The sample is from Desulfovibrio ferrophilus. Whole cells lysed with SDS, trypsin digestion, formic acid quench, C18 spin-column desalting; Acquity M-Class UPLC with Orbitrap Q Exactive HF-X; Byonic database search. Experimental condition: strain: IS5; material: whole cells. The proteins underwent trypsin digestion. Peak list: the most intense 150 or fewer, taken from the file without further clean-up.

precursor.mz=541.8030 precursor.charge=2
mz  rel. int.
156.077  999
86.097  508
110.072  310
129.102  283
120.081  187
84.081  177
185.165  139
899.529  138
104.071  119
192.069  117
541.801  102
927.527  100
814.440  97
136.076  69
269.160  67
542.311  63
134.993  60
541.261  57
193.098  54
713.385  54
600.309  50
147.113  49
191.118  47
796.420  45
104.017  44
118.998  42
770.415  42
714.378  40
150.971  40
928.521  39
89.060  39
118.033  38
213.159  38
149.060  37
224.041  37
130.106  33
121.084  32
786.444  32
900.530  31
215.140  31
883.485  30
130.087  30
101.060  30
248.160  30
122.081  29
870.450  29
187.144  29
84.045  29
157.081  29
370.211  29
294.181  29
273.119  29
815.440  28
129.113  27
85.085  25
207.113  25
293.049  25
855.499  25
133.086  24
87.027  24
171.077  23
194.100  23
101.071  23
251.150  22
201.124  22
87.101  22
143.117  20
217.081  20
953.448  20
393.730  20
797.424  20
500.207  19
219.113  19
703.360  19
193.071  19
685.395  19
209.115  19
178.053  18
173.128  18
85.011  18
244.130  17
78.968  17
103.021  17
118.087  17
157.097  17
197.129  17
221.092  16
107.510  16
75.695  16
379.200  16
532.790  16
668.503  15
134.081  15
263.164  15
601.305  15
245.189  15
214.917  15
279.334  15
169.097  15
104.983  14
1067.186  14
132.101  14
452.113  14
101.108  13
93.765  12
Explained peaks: 156.077 (y1); 269.160 (y2); 370.211 (y3); 600.309 (b6); 713.385 (b7); 814.440 (b8); 927.527 (b9); 251.150 (y2-H2O); 796.420 (b8-H2O); 685.395 (a7); 786.444 (a8); 899.529 (a9); 532.790 (precursor-H2O^2); 541.801 (precursor^2); 187.144 (int. IT-CO); 197.129 (int. IT-H2O); 215.140 (int. IT); 86.097 (immonium L/I); 110.072 (immonium H); 129.113 (immonium R); 87.101 (immonium L/I iso1); 157.081 (y1 iso1); 797.424 (b8-H2O iso1); 815.440 (b8 iso1); 900.530 (a9 iso1)
Hits:
- ADRSGIITLH, weak